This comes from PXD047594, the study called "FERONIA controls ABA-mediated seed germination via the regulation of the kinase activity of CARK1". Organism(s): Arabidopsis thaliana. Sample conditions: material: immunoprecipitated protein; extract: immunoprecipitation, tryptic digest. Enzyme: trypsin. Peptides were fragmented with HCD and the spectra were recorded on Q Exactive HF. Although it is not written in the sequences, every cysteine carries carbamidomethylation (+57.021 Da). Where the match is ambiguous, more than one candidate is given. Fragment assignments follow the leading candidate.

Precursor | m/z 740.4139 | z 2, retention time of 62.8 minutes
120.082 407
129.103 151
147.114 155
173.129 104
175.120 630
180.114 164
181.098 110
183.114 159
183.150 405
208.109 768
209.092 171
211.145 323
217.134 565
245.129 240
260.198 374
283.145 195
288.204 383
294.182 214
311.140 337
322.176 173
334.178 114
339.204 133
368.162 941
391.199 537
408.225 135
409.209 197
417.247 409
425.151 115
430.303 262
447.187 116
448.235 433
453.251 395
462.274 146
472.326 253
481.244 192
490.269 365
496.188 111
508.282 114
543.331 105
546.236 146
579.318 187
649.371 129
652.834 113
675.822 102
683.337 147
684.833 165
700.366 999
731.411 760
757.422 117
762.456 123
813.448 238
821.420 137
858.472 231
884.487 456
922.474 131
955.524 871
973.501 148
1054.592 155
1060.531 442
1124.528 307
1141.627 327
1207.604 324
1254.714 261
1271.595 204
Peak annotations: 175.120 [y1]; 288.204 [y2]; 417.247 [y3]; 700.366 [y6]; 813.448 [y7]; 884.487 [y8]; 955.524 [y9]; 1054.592 [y10]; 1141.627 [y11]; 1254.714 [y12]; 339.204 [b3]; 683.337 [y6-NH3]; 208.109 [b2-H2O]; 209.092 [b2-NH3]; 322.176 [b3-NH3]; 408.225 [b4-H2O]; 409.209 [b4-NH3]; 508.282 [b5-NH3]; 579.318 [b6-NH3]; 649.371 [b7-H2O]; 762.456 [b8-H2O]; 731.411 [p-H2O(2+)]; 183.150 [int PI-CO]; 211.145 [int PI]
Call: QPISVAAIPADELR
Conf.: confident, 99%
Lower-ranked matches: none
Elemental formula: C65H110N18O21 | Calculated mass: 1478.8093 Da | Matched intensity: 46% | Neutral mass: 1478.813 Da | Residues whose order the peaks leave open: Q1-P2, P9-D11